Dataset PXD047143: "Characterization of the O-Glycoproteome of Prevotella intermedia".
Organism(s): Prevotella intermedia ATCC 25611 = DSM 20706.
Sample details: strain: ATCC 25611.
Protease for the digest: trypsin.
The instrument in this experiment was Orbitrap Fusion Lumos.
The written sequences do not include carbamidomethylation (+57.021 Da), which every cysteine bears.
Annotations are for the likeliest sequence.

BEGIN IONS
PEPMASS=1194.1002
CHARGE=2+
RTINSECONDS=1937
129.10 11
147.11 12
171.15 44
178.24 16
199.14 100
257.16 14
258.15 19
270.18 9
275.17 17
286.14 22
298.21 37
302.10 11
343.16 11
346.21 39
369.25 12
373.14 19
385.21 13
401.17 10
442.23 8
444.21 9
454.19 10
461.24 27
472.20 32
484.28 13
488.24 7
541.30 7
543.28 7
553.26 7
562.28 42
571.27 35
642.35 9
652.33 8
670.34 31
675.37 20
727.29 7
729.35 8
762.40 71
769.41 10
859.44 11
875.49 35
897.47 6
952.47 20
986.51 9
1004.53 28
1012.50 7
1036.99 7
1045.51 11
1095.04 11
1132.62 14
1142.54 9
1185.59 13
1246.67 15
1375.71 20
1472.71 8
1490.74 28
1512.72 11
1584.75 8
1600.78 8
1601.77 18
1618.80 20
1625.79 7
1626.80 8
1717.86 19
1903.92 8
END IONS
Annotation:
147.11  y(1)
275.17  y(2)
346.21  y(3)
461.24  y(4)
562.28  y(5)
675.37  y(6)
762.40  y(7)
875.49  y(8)
1004.53  y(9)
1132.62  y(10)
1246.67  y(11)
1375.71  y(12)
1490.74  y(13)
1618.80  y(14)
1717.86  y(15)
859.44  y(15)++
1903.92  y(17)
952.47  y(17)++
1045.51  y(19)++
1095.04  y(20)++
199.14  b(2)
298.21  b(3)
369.25  b(4)
484.28  b(5)
541.30  b(6)
670.34  b(7)
769.41  b(8)
897.47  b(9)
1012.50  b(10)
1512.72  b(14)
1625.79  b(15)
129.10  y(1)-H2O
257.16  y(2)-H2O
258.15  y(2)-NH3
444.21  y(4)-NH3
986.51  y(9)-H2O
1472.71  y(13)-H2O
1600.78  y(14)-H2O
1601.77  y(14)-NH3
1036.99  y(19)-NH3++
652.33  b(7)-H2O
171.15  a(2)
642.35  a(7)
1185.59  parent-NH3++
270.18  VVA internal
286.14  VAD internal
302.10  DGE internal
343.16  VQD internal
373.14  QDE internal
385.21  VVAD internal
401.17  DGEV internal
472.20  EVQD internal
1626.80  b(15) 13C
Match: VVVADGEVQDENKEISLTDAQK
Reliability: 99%
Molecular formula: C100H167N27O40 | Monoisotopic mass: 2386.1864 Da | Precursor error: -0.2 ppm | Intensity explained: 89% | Protein match: Transcription termination/antitermination protein NusA (nusA, A0A0H5AZ70) | Order not shown by the fragments: none